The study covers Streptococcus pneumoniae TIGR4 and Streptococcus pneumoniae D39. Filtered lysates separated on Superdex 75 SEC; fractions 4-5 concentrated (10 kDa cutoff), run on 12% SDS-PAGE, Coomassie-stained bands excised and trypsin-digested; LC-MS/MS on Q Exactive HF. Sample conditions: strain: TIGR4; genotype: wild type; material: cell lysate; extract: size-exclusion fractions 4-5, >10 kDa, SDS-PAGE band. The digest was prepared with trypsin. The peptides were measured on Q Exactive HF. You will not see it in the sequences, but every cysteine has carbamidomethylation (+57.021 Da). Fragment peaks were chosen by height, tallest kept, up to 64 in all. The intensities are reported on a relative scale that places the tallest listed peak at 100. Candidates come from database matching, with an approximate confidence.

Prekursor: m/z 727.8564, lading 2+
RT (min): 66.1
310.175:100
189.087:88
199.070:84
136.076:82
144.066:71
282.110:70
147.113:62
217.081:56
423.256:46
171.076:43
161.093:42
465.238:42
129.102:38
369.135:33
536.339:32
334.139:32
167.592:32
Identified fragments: 129.102: y(1)-H2O+, 136.076: imm Y, 147.113: y(1)+, 189.087: a(2)+, 199.070: b(2)-H2O+, 217.081: b(2)+, 310.175: y(2)+, 423.256: y(3)+, 536.339: y(4)+
Sequences that fit: {"DTTSYSTYLIYK": 0.90}
Formula: C67H99N13O23 | Precursor error: +0.4 ppm | Share of listed intensity explained: 62% | Backbone bonds with an ion: 5 of 11 | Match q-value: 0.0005 | Neutral mass: 1453.698 Da